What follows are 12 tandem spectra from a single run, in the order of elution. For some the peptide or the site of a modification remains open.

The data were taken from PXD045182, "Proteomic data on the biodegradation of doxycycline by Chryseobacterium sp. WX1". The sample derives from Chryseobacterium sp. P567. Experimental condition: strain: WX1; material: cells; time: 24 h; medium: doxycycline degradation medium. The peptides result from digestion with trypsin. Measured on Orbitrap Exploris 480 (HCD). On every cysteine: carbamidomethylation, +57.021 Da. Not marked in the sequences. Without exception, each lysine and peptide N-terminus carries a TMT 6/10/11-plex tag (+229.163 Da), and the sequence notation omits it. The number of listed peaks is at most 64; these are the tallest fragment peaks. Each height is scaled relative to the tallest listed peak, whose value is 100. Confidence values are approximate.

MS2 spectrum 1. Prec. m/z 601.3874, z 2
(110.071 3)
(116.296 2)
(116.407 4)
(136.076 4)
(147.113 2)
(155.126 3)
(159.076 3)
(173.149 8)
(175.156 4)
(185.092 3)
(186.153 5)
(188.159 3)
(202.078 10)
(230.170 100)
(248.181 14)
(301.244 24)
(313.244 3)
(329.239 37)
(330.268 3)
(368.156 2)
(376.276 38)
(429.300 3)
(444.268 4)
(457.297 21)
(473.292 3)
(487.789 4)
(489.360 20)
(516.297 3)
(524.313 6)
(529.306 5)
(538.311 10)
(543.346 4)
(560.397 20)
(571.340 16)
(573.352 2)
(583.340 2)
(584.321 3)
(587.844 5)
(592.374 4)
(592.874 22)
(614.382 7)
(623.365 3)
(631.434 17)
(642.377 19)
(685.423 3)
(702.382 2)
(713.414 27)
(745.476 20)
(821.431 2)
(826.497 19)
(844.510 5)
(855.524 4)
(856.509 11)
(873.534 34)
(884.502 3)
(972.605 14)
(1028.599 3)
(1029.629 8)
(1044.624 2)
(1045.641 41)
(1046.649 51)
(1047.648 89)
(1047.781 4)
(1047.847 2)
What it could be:
1. LNGQAIK, 25%
Annotated peaks:
| m/z | ion |
|---|---|
| 230.170 | intact tag |
| 376.276 | y1 |
| 429.300 | a2 |
| 457.297 | b2 |
| 489.360 | y2 |
| 560.397 | y3 |
| 592.874 | p-NH3^2+ |
| 614.382 | a4 |
| 642.377 | b4 |
| 685.423 | a5 |
| 713.414 | b5 |
| 745.476 | y5 |
| 826.497 | b6 |

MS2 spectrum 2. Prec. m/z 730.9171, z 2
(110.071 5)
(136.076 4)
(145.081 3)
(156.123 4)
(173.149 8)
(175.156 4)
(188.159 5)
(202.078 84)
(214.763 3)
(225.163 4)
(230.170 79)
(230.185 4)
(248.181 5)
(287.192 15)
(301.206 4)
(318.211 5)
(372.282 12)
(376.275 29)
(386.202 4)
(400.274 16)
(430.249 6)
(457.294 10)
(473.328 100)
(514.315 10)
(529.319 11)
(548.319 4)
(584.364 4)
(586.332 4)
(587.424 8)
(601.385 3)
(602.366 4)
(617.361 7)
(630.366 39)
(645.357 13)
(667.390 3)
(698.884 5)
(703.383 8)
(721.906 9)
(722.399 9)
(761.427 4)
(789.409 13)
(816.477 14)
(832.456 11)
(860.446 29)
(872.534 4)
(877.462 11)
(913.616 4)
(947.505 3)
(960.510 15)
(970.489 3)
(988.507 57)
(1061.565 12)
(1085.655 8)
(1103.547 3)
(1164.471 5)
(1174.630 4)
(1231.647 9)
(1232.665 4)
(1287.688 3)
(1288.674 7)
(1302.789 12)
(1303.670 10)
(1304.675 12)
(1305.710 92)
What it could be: no confident match

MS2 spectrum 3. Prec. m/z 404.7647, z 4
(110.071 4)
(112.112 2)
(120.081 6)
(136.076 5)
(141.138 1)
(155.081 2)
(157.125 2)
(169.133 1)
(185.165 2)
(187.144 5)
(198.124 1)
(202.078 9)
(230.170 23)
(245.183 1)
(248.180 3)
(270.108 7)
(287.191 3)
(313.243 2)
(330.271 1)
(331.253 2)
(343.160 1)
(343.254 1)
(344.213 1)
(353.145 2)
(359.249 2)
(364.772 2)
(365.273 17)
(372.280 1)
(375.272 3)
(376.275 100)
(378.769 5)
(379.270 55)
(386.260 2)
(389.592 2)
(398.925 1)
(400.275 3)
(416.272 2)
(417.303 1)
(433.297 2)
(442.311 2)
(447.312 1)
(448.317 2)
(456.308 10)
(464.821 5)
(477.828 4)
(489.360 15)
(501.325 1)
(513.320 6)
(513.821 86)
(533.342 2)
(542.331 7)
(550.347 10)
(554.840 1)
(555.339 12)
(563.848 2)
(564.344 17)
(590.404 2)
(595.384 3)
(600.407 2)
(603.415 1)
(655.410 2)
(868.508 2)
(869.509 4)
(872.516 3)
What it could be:
1. GLKPGESIK, 75%
Annotated peaks:
| m/z | ion |
|---|---|
| 155.081 | int. PG |
| 230.170 | intact tag |
| 245.183 | y2^2+ |
| 287.191 | b1 |
| 344.213 | y4-H2O^2+ |
| 359.249 | y1-NH3 |
| 372.280 | a2 |
| 376.275 | y1 |
| 379.270 | b3^2+ |
| 400.275 | b2 |
| 456.308 | b5^2+ |
| 489.360 | y2 |
| 555.339 | b7-H2O^2+ |
| 564.344 | b7^2+ |

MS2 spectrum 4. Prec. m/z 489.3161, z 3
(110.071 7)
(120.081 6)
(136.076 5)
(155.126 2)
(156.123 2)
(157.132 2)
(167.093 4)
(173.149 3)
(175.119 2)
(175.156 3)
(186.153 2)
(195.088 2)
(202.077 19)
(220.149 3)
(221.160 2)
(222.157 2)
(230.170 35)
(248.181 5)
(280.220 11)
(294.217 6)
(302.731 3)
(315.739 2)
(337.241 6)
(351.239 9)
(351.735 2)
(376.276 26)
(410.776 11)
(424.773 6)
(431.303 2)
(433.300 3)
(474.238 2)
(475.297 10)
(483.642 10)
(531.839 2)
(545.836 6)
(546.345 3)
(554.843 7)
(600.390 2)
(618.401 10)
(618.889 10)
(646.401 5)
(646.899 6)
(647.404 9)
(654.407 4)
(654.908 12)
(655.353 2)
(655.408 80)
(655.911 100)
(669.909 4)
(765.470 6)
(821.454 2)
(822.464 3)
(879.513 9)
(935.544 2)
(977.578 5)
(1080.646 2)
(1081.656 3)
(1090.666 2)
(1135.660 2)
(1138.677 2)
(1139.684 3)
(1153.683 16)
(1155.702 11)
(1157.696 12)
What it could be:
1. KGGFLEK, 25%
Annotated peaks:
| m/z | ion |
|---|---|
| 120.081 | imm. F |
| 230.170 | intact tag |
| 294.217 | b1^2+ |
| 351.239 | b3^2+ |
| 376.276 | y1 |
| 424.773 | b4^2+ |
| 483.642 | p-NH3^3+ |
| 545.836 | b6^2+ |
| 600.390 | y3-H2O |
| 618.401 | y3 |
| 765.470 | y4 |
| 879.513 | y6 |
| 1090.666 | b6 |

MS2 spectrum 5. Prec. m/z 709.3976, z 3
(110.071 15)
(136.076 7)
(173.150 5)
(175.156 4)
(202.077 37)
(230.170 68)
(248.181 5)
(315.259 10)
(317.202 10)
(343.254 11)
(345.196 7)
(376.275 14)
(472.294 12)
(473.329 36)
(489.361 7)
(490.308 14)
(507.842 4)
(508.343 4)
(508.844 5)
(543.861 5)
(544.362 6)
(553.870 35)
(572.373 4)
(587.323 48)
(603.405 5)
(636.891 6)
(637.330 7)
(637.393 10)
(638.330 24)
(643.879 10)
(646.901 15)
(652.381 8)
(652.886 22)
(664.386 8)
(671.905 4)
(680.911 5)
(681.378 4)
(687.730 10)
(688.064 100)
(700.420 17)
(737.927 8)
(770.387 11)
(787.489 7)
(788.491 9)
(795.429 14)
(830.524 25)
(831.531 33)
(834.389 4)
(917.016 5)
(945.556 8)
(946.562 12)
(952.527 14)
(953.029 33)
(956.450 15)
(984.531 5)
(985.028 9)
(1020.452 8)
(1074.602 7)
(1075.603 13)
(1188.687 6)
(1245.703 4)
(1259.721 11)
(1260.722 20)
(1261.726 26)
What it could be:
1. DM[Oxidation]NIDADLYKPK, 60%
Annotated peaks:
| m/z | ion |
|---|---|
| 136.076 | imm. Y |
| 230.170 | intact tag |
| 317.202 | a1 |
| 345.196 | b1 |
| 376.275 | y1 |
| 473.329 | y2 |
| 553.870 | y5^2+ |
| 646.901 | y7^2+ |
| 688.064 | p-CH4SO^3+ |
| 770.387 | b5-CH4SO |
| 834.389 | b5 |
| 956.450 | b7-CH4SO |
| 1020.452 | b7 |

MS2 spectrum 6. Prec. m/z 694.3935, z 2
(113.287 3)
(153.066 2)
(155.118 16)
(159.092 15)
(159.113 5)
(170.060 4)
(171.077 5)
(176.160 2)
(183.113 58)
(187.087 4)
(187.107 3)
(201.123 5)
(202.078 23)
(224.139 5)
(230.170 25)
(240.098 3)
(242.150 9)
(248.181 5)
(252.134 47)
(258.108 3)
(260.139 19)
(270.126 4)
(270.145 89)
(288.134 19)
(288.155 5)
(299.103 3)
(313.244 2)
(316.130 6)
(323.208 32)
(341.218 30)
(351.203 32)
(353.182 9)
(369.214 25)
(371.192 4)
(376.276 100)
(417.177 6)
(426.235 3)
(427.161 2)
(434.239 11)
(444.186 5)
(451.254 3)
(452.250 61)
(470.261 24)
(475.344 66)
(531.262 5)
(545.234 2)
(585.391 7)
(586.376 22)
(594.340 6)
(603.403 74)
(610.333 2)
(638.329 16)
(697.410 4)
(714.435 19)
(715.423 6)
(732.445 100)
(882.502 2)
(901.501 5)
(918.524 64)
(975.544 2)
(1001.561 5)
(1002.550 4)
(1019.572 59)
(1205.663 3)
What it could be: not identified

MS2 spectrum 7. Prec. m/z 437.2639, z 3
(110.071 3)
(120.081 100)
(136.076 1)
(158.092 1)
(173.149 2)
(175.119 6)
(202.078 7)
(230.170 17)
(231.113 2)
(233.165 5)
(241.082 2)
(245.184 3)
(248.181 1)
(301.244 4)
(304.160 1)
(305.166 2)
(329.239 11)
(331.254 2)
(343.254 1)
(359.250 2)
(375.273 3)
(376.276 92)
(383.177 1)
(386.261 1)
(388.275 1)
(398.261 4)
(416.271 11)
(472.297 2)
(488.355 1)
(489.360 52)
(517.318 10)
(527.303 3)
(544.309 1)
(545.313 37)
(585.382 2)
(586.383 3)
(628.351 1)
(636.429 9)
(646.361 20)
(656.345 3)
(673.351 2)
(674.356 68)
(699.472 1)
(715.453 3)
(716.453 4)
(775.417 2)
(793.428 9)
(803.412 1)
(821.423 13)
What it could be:
1. VSEEFLK, 85%
Chemical formula: C55[13C]8H102N10[15N]2O17
Calculated mass: 1308.7695 Da
Mass error: +0.3 ppm
Annotated peaks:
| m/z | ion |
|---|---|
| 120.081 | imm. F |
| 230.170 | intact tag |
| 245.184 | y2^2+ |
| 301.244 | a1 |
| 329.239 | b1 |
| 359.250 | y1-NH3 |
| 376.276 | y1 |
| 388.275 | a2 |
| 398.261 | b2-H2O |
| 416.271 | b2 |
| 489.360 | y2 |
| 517.318 | a3 |
| 527.303 | b3-H2O |
| 545.313 | b3 |
| 636.429 | y3 |
| 646.361 | a4 |
| 656.345 | b4-H2O |
| 674.356 | b4 |
| 793.428 | a5 |
| 803.412 | b5-H2O |
| 821.423 | b5 |

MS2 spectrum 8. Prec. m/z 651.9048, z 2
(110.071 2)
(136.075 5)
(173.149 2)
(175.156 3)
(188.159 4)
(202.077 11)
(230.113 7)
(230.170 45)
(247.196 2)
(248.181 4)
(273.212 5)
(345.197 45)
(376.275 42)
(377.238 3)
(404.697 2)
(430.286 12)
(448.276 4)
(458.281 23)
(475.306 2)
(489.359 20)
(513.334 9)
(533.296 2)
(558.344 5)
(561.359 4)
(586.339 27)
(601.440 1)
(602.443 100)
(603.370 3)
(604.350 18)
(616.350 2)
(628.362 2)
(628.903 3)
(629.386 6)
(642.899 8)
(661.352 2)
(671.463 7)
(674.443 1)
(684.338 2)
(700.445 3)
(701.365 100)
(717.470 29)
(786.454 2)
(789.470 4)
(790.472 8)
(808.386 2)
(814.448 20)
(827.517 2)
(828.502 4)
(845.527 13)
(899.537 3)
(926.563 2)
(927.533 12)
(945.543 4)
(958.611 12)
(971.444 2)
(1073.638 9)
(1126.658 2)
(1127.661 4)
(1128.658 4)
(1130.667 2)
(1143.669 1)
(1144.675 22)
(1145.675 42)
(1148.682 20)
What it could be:
1. DLQDILK, 95%
Chemical formula: C53[13C]8H105N11[15N]2O17
Calculated mass: 1301.7960 Da
Mass error: -0.8 ppm
Protein match: Adenosine kinase (EU348_09925, A0A411DMC6)
Protein positions: 260-266
Annotated peaks:
| m/z | ion |
|---|---|
| 230.170 | intact tag |
| 345.197 | b1 |
| 376.275 | y1 |
| 430.286 | a2 |
| 458.281 | b2 |
| 489.359 | y2 |
| 558.344 | a3 |
| 586.339 | b3 |
| 602.443 | y3 |
| 642.899 | p-H2O^2+ |
| 684.338 | b4-NH3 |
| 700.445 | y4-NH3 |
| 701.365 | b4 |
| 717.470 | y4 |
| 786.454 | a5 |
| 814.448 | b5 |
| 827.517 | y5-H2O |
| 828.502 | y5-NH3 |
| 845.527 | y5 |
| 899.537 | a6 |
| 927.533 | b6 |
| 958.611 | y6 |

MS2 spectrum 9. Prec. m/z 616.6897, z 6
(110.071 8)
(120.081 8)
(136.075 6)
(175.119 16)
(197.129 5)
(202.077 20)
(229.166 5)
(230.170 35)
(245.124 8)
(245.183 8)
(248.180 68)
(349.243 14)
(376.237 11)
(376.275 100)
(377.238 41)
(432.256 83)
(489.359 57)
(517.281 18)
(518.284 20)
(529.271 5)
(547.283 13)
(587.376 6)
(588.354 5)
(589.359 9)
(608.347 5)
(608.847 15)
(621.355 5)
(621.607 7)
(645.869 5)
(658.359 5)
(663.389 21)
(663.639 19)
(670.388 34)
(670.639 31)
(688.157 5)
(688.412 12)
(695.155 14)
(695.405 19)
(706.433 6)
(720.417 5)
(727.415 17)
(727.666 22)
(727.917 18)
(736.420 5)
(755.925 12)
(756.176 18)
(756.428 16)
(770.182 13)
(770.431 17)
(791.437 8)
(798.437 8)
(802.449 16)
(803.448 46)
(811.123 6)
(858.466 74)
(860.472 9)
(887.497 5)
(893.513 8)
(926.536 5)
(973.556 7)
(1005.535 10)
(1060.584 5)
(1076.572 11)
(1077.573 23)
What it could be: no reliable match

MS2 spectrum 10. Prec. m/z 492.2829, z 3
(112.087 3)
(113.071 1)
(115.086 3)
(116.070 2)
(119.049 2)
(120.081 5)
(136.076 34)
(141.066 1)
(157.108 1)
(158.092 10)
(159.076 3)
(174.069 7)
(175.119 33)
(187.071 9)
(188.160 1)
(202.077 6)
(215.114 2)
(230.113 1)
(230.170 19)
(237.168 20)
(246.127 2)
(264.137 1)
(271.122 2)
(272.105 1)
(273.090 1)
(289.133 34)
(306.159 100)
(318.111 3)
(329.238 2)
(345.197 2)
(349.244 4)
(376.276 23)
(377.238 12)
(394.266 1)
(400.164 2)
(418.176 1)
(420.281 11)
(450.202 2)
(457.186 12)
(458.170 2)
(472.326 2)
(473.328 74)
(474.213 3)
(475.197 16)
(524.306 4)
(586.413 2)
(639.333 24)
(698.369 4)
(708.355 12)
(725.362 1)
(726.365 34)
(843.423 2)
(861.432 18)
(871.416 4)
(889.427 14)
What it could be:
1. FFDSYIPK, 95%
Chemical formula: C67[13C]8H109N11[15N]2O17
Calculated mass: 1473.8273 Da
Mass error: -0.3 ppm
Annotated peaks:
| m/z | ion |
|---|---|
| 120.081 | imm. F |
| 136.076 | imm. Y |
| 230.170 | intact tag |
| 237.168 | y2^2+ |
| 349.244 | a1 |
| 376.276 | y1 |
| 377.238 | b1 |
| 473.328 | y2 |
| 524.306 | b2 |
| 586.413 | y3 |
| 639.333 | b3 |
| 698.369 | a4 |
| 708.355 | b4-H2O |
| 726.365 | b4 |
| 861.432 | a5 |
| 871.416 | b5-H2O |
| 889.427 | b5 |

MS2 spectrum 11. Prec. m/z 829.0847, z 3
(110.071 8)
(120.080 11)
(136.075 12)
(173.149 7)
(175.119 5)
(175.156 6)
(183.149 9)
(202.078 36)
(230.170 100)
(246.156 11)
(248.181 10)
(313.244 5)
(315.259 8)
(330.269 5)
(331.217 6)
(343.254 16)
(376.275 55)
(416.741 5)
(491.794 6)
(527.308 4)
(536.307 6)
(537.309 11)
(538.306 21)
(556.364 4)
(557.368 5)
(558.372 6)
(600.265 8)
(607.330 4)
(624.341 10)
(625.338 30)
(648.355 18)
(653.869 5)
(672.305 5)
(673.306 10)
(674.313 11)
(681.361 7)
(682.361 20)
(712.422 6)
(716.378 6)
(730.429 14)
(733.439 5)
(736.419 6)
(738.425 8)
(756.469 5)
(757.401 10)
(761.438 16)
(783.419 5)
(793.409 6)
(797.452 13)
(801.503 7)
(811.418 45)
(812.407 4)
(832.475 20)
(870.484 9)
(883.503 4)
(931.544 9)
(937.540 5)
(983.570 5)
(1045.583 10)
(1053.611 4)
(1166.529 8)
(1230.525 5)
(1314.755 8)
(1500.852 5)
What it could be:
1. TPYGIAVNPITEDIYM[Oxidation]TDAR, 90%
Chemical formula: C107[13C]4H174N25[15N]O36S
Calculated mass: 2484.2409 Da
Mass error: -3.5 ppm
Protein match: YncE family protein (EU348_12570, A0A411DNP5)
Protein positions: 323-342
Annotated peaks:
| m/z | ion |
|---|---|
| 136.075 | imm. Y |
| 175.119 | y1 |
| 230.170 | intact tag |
| 246.156 | y2 |
| 331.217 | b1 |
| 648.355 | b4 |
| 672.305 | y11^2+ |
| 733.439 | a5 |
| 761.438 | b5 |
| 832.475 | b6 |
| 931.544 | b7 |
| 1045.583 | b8 |
| 1166.529 | y10-CH4SO |
| 1230.525 | y10 |

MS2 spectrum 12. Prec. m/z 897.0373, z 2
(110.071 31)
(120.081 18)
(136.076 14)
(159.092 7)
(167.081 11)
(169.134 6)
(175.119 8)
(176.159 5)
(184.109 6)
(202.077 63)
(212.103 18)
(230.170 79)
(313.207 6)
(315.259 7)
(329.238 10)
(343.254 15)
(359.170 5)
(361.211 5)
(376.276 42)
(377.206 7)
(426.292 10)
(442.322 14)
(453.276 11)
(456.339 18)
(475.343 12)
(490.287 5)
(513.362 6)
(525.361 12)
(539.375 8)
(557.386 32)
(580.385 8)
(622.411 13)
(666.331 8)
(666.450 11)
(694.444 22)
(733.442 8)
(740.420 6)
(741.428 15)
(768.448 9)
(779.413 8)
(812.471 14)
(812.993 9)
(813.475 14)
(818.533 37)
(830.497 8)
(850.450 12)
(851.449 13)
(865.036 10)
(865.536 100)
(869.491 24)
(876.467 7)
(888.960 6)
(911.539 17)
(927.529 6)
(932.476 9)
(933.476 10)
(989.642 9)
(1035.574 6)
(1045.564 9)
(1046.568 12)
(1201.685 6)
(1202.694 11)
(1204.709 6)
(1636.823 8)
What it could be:
1. M[Oxidation]LVTDAVPVFVK, 90%
Chemical formula: C78[13C]8H143N15[15N]2O21S
Calculated mass: 1792.0574 Da
Mass error: +1.5 ppm
Annotated peaks:
| m/z | ion |
|---|---|
| 120.081 | imm. F |
| 230.170 | intact tag |
| 376.276 | y1 |
| 377.206 | b1 |
| 426.292 | b2-CH4SO |
| 475.343 | y2 |
| 490.287 | b2 |
| 525.361 | b3-CH4SO |
| 622.411 | y3 |
| 741.428 | b5-CH4SO |
| 812.471 | b6-CH4SO |
| 813.475 | b6-CH4SO iso1 |
| 818.533 | y5 |
| 865.036 | p-CH4SO^2+ |
| 876.467 | b6 |
| 911.539 | b7-CH4SO |
| 1204.709 | y9 |